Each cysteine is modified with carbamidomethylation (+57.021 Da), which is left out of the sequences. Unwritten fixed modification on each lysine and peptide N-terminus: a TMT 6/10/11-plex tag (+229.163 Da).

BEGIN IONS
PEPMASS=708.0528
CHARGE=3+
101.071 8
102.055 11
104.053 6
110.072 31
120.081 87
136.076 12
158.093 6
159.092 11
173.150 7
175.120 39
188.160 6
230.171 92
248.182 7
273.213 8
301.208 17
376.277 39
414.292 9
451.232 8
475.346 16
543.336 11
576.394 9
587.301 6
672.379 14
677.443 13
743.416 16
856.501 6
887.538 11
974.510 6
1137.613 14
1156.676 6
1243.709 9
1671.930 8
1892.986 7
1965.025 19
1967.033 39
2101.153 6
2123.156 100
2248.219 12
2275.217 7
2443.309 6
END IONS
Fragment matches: 230.171 is intact tag, 120.081 is immonium F, 175.120 is y1, 301.208 is b1, 743.416 is b5, 1137.613 is y7, 672.379 is b4, 543.336 is b3, 102.055 is immonium E, 414.292 is b2, 1671.930 is b11, 273.213 is a1, 451.232 is y3, 158.093 is y1-NH3, 856.501 is b6
Potential peptides:
#1 ALEEALEAKEEFER (0.99)
PTMs: only the fixed ones
Formula: C88[13C]8H154N20[15N]2O31
Calculated mass: 2121.1359 Da
Bonds covered: 9 of 13
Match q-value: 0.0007
Organism: Homo sapiens
Order not fixed by the main ion series: A8-E11, F12-E13

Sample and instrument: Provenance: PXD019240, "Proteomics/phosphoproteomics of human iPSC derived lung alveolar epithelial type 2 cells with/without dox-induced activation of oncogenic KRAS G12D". Sample from Homo sapiens. Sample details: strain: iPSC line with NKX2-1 GFP and SFTPC tdTomato reporters; material: iPSC-derived alveolar epithelial type 2 cells; genotype: doxycycline-inducible KRAS G12D in AAVS1; extract: whole proteome; tmt mix: doxycycline vs vehicle. The protease here was trypsin. The instrument used was Q Exactive HF-X. Multiply charged fragments may be listed at their singly charged m/z, since the data were charge-deconvoluted.